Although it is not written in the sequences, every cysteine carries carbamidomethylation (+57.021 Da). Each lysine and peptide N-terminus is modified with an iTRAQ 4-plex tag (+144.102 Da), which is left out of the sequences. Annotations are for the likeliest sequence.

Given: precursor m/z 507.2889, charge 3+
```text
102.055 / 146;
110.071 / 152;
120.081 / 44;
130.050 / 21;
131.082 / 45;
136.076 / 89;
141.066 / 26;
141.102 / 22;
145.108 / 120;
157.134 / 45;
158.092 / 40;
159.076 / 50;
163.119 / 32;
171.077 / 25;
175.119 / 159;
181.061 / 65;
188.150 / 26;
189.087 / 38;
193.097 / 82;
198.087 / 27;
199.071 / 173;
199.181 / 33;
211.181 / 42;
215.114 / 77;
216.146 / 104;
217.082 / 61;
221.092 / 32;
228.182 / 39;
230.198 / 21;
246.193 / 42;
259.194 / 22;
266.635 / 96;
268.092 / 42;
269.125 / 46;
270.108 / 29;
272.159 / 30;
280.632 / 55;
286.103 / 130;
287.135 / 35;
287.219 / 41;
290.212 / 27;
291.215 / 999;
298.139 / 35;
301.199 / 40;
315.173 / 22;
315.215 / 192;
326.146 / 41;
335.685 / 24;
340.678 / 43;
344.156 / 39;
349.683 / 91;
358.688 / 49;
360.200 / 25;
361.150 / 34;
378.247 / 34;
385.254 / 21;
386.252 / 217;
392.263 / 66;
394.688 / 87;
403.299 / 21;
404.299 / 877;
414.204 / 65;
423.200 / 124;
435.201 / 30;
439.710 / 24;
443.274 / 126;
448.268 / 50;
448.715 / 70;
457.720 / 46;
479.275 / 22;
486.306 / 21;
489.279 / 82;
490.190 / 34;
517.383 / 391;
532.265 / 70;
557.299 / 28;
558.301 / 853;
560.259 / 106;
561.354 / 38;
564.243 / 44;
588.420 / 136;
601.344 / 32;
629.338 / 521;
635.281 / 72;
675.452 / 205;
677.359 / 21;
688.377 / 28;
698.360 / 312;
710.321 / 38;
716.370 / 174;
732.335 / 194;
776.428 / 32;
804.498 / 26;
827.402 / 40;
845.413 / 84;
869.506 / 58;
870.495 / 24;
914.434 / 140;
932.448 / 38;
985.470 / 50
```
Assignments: [(291.215, "y1 +K"), (404.299, "y2 +L"), (517.383, "y3 +L"), (259.194, "y3²⁺"), (588.420, "y4 +A"), (675.452, "y5 +S"), (804.498, "y6 +E"), (216.146, "b1 +A"), (315.215, "b2 +V"), (386.252, "b3 +A"), (443.274, "b4 +G"), (558.301, "b5 +D"), (629.338, "b6 +A"), (716.370, "b7 +S"), (845.413, "b8 +E"), (932.448, "b9 +S"), (698.360, "b7-H2O"), (827.402, "b8-H2O"), (914.434, "b9-H2O"), (985.470, "b10-H2O"), (188.150, "a1"), (287.219, "a2"), (601.344, "a6"), (688.377, "a7"), (131.082, "internal AS-CO"), (141.066, "internal AS-H2O"), (159.076, "internal AS"), (189.087, "internal SE-CO"), (199.071, "internal SE-H2O"), (217.082, "internal SE"), (272.159, "internal SAL"), (102.055, "immonium E"), (145.108, "intact tag")]
Peptide candidates:
#1 AVAGDASESALLK, probability 99%
PTMs: only the fixed ones; Formula: C60[13C]6H114N16[15N]2O22; Calculated mass: 1518.8497 Da; Mass error: -3.2 ppm; Bond coverage: 12 of 12; Protein: Sodium/potassium-transporting ATPase subunit alpha-1 (Atp1a1, Q8VDN2); Position in protein: 446-458; Protein's organism: Mus musculus

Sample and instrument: The sample under study is from Mus musculus. Sample conditions: material: sperm; itraq mix: Cmtm4 knockout and wild type. The digesting enzyme was trypsin. The experiment used Q Exactive as its mass spectrometer.